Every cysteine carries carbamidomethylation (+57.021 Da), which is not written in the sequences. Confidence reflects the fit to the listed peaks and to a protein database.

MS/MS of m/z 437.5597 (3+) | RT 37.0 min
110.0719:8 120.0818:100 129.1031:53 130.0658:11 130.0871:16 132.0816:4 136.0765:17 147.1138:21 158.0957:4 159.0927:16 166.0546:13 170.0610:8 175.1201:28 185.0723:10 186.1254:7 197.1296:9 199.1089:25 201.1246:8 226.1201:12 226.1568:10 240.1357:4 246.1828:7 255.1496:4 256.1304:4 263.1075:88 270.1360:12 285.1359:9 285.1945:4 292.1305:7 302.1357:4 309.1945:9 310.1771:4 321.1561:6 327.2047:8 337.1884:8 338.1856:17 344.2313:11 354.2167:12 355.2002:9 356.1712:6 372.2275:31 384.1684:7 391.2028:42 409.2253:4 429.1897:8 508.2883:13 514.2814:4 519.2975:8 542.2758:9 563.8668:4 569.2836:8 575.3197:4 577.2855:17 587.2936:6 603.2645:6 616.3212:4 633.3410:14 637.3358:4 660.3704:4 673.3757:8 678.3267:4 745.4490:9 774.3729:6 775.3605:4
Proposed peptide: KGSVFNTWKPM(+15.99)
Probability: 0.99
Mods: oxidation on M11; Formula: C60H91N15O16S; Calculated mass: 1309.6489 Da; Intensity explained: 51%; Bond coverage: 8 of 10; Species: Homo sapiens; Measured neutral mass: 1309.657 Da; Stretches of unproven order: K1-G2, S3-V4
Assignments: 120.0818 = immonium F; 263.1075 = y2; 391.2028 = y3; 372.2275 = b4; 199.1089 = y2-CH4SO; 577.2855 = y4; 159.0927 = immonium W; 633.3410 = b6; 166.0546 = y1; 354.2167 = b4-H2O; 344.2313 = a4; 226.1568 = int. KP; 355.2002 = b4-NH3; 327.2047 = y3-CH4SO; 519.2975 = b5; 186.1254 = b2; 774.3729 = y6-H2O; 256.1304 = b3-NH3; 255.1496 = b3-H2O

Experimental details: Species sampled: Homo sapiens. Precursors were fragmented using HCD.